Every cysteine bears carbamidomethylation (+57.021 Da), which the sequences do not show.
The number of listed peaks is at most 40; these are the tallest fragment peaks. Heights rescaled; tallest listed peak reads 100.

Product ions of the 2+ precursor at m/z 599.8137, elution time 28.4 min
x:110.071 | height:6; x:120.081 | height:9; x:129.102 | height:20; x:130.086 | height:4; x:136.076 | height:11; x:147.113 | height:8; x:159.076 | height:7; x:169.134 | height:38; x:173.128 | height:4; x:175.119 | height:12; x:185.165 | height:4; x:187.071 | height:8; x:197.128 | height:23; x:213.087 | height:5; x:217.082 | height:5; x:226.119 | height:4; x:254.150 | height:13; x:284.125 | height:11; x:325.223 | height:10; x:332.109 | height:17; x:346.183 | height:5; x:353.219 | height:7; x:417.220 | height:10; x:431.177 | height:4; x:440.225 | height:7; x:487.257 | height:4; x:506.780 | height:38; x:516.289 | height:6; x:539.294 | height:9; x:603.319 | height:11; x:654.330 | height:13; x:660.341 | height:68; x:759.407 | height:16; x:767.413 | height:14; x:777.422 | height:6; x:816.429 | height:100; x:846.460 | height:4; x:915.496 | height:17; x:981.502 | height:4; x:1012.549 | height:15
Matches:
* GEPVGVGSVAGGGR (0.99)
Mods: none; Elemental formula: C49H83N17O18; Bonds covered: 10 of 13; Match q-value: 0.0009; Precursor neutral mass: 1197.613 Da; Residues the ladder does not order: G1-E2
Marked peaks:
y1 175.12
y4 346.18
y5 417.22
y6 516.29
y7 603.32
y8 660.34
y9 759.41
y10 816.43
y11 915.50
y12 1012.55
y12^2+ 506.78
b2 187.07
b3 284.13
a2 159.08
int. PV-28 169.13
int. PV 197.13
int. PVG 254.15
int. PVGV 353.22

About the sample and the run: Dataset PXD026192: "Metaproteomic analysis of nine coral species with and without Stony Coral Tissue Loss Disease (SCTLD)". Experimental condition: organism: Meandrina meandrites; material: coral nubbin (tissue with skeleton). The protease used was trypsin. The spectra were recorded on Orbitrap Fusion Lumos.